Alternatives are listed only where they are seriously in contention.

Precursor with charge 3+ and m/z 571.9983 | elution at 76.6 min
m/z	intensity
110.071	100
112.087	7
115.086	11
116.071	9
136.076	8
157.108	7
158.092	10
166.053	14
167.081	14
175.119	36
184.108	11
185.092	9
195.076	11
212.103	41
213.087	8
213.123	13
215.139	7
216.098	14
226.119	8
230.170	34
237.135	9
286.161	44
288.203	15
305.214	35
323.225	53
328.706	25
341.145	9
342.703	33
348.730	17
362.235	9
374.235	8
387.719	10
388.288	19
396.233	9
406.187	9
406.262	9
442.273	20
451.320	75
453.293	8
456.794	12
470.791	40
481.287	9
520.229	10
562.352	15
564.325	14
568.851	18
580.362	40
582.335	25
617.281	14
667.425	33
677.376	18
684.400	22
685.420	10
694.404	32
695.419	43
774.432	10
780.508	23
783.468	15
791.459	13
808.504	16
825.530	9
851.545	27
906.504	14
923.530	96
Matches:
1. RPQVTLLDPNEK[TMTpro] (almost certain, 99%)
Chemical formula: C69[13C]7H129N19[15N]2O23 | Calculated mass: 1712.9746 Da | Share of listed intensity explained: 41% | Bond coverage: 8 of 11 | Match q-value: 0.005 | Protein match: NADH-cytochrome b5 reductase 1 (CYB5R1, Q9UHQ9) | Location: 35-46 | Observed mass: 1712.973 Da | Order not shown by the fragments: R1-V4
Identified fragments: {"112.09": "imm(R-NH3)", "237.14": "b2-NH3", "305.21": "cleaved tag", "341.15": "int(PNE)", "387.72": "y4-NH3++", "396.23": "y4++", "451.32": "y1", "453.29": "a4", "481.29": "b4", "562.35": "y2-H2O", "564.33": "b5-H2O", "580.36": "y2", "582.34": "b5", "667.43": "a6", "677.38": "y3-NH3", "694.40": "y3", "695.42": "b6", "774.43": "y4-NH3", "780.51": "a7", "791.46": "y4", "808.50": "b7", "906.50": "b8-NH3", "923.53": "b8"}

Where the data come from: Organism(s): Homo sapiens. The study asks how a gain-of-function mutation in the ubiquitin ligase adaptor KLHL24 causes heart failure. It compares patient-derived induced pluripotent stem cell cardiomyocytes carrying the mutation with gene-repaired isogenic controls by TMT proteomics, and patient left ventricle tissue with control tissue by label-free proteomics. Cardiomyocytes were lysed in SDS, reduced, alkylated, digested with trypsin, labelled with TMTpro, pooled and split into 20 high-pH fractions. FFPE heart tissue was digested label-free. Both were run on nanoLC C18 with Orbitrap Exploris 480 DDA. The digesting enzyme was trypsin. Tandem mass spectra were obtained on Orbitrap Exploris 480 by means of HCD fragmentation.